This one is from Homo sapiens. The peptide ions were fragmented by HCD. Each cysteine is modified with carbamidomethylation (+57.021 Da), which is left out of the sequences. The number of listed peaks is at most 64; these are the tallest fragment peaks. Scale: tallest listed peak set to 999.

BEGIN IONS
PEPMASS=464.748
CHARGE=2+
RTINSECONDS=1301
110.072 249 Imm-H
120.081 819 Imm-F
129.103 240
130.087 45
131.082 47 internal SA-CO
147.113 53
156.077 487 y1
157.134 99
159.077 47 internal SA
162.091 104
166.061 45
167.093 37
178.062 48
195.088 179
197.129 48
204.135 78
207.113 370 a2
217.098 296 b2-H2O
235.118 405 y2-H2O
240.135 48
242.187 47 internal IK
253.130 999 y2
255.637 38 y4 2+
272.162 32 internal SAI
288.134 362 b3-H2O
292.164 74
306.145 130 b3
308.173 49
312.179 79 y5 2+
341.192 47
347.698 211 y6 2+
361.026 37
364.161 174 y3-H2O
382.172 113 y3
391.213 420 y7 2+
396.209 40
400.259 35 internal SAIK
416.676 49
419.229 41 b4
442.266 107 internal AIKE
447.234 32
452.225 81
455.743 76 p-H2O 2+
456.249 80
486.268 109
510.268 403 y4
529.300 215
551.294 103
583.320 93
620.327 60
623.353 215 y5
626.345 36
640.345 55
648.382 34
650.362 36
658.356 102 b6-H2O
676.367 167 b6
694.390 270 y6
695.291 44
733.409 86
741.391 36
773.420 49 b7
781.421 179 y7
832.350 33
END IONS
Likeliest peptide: FSAIKEPH - 99%
Matched intensity: 74%
Protein: Carbohydrate sulfotransferase 15 (CHST15, Q7LFX5)
Protein's organism: Homo sapiens
Measured neutral mass: 927.481 Da
Order taken from the database: none